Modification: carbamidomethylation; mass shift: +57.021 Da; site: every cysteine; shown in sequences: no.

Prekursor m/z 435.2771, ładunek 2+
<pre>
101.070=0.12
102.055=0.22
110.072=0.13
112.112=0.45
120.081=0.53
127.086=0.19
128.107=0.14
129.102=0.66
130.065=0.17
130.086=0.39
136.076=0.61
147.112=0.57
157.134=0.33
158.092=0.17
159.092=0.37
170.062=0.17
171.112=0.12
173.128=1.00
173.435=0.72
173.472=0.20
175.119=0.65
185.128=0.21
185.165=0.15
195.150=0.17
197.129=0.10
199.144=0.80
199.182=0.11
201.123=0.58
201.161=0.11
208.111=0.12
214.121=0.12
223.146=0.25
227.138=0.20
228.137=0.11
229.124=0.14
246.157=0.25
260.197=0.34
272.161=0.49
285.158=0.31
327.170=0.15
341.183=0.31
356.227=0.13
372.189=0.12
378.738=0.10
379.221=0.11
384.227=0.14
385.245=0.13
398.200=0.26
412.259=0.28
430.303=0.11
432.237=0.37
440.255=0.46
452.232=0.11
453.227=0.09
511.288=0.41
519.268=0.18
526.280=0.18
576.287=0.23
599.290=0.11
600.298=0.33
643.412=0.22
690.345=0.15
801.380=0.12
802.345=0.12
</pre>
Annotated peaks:
y1 +K: 147.112
y2 +I: 260.197
y4 +AV: 430.303
y7 +GGV: 643.412
b2 +(+26)-LS: 227.138
b4 +GG: 341.183
b5 +V: 440.255
b6 +A: 511.288
y1-H2O: 129.102
y1-NH3: 130.086
a1: 112.112
a2: 199.144
a5: 412.259
internal GGV: 214.121
internal GGVA: 285.158
Call: (+26)-LSGGVAVIK (very likely)
Modified residues: an acetaldehyde adduct on the N-terminus; Calculated monoisotopic mass: 868.5382 Da; Explained intensity: 32%; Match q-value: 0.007; Source protein: Chaperonin GroEL (groEL, Q8R5X7); Location: 370-378; Protein's organism: Fusobacterium nucleatum; Residues the ladder does not order: L1-S2

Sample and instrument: The sample derives from Fusobacterium nucleatum subsp. nucleatum ATCC 23726. Recorded for this sample: strain: ATCC 23726. The enzyme used for digestion was trypsin. Peptides were fragmented with HCD and the spectra were recorded on Orbitrap Fusion.